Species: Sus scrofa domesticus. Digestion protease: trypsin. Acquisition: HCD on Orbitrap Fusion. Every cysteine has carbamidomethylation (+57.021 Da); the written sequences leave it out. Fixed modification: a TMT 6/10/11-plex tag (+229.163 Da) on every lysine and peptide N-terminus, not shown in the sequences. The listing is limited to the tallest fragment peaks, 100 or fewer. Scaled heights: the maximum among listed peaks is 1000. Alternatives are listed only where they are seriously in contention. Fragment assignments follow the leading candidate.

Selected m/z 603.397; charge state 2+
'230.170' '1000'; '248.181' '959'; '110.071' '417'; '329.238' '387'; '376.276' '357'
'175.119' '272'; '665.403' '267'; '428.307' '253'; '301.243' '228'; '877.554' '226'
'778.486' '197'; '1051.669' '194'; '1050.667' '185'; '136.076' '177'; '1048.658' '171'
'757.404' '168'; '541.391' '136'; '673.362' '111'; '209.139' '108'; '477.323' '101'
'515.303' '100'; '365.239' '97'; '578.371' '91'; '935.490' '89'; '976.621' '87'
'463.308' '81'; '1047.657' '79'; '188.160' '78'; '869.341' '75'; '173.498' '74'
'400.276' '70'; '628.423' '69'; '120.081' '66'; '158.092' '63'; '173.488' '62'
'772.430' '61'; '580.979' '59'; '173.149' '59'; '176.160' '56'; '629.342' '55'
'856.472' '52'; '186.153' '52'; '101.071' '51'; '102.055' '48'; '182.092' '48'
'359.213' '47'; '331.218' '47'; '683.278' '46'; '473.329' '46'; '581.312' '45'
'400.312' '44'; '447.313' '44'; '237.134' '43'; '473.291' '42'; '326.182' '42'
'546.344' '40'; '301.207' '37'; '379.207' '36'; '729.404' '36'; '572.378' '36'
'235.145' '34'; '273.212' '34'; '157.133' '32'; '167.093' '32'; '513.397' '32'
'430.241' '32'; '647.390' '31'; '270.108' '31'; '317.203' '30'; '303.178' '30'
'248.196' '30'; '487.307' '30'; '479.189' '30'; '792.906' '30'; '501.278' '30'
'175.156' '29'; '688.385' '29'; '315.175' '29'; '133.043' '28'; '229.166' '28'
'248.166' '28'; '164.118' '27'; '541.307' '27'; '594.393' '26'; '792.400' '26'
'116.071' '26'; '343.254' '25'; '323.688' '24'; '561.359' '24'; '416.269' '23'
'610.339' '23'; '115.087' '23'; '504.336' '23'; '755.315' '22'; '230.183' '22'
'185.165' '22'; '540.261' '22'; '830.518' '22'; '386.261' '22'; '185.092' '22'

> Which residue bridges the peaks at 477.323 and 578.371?
The gap amounts to 101.048; the matching residue is threonine (T) at residue mass 101.048.

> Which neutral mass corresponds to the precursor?
It comes to 1204.779 Da, via (m/z − 1.00728) × 2.

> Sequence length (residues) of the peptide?
Length: 7 residues.

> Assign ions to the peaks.
376.276 y1 +K; 477.323 y2 +T; 578.371 y3 +T; 665.403 y4 +S; 778.486 y5 +I; 877.554 y6 +V; 329.238 b1 +V; 428.307 b2 +V; 541.391 b3 +I; 628.423 b4 +S; 830.518 b6 +TT; 647.390 y4-H2O; 301.243 a1; 400.312 a2; 513.397 a3; 594.393 p-H2O++; 230.170 tag ion

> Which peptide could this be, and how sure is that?
  VVISTTK [almost certain, 99%]

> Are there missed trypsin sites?
No site was missed.

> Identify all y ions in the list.
y1, y2, y3, y4, y5 and y6.